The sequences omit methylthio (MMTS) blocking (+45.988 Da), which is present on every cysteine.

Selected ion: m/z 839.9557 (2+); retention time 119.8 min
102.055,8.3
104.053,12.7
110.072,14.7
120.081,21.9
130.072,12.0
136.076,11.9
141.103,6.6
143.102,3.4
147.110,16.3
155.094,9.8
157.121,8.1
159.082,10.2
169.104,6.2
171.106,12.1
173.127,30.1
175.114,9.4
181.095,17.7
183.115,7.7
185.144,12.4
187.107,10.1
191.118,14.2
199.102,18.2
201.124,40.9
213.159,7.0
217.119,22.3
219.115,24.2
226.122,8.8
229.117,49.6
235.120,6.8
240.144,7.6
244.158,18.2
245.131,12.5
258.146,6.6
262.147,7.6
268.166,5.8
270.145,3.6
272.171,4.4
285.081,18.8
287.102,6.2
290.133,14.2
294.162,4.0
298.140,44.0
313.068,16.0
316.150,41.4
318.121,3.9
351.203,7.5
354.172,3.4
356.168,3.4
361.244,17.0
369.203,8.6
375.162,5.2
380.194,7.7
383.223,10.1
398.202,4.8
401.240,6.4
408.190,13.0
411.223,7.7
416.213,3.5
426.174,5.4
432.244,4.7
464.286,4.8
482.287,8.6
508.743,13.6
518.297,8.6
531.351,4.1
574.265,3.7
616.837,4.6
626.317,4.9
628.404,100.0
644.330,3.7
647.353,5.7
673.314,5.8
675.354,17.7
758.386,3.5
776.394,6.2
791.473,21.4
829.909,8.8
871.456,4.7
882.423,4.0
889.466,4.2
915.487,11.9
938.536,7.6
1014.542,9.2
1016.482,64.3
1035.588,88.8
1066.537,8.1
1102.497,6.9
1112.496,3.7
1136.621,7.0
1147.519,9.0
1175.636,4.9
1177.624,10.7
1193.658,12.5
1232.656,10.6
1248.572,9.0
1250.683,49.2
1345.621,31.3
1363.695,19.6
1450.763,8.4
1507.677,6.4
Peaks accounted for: 102.055 is imm. E, 120.081 is imm. F, 136.076 is imm. Y, 147.110 is y1, 201.124 is a2, 229.117 is b2, 258.146 is internal-SIG, 268.166 is internal-PGI, 298.140 is b3-H2O, 316.150 is b3, 361.244 is y3, 408.190 is internal-PFY, 411.223 is b4-H2O, 518.297 is y9^2, 531.351 is y5, 616.837 is y12-H2O^2, 626.317 is b7-H2O, 628.404 is y6, 644.330 is b7, 675.354 is internal-PFYPGI, 791.473 is y7, 938.536 is y8, 1035.588 is y9, 1136.621 is y10, 1175.636 is y11-H2O, 1193.658 is y11, 1232.656 is y12-H2O, 1250.683 is y12
Ranking: {"VESIGGTPFYPGITLK": "99%"}
PTMs: none
Share of listed intensity explained: 46%
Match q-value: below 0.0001
Source protein: Macrophage-expressed gene 1 protein (MPEG1, A0A8V1A5A2)
Residues whose order the peaks leave open: V1-E2, G12-I13, T14-L15

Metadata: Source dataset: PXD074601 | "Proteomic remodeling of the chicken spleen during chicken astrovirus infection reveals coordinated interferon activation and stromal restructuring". The sample was prepared from Gallus gallus. Sample conditions: strain: specific-pathogen-free White Leghorn; material: spleen; time: 4 days post-infection. The protease used was trypsin. Recorded on Q Exactive.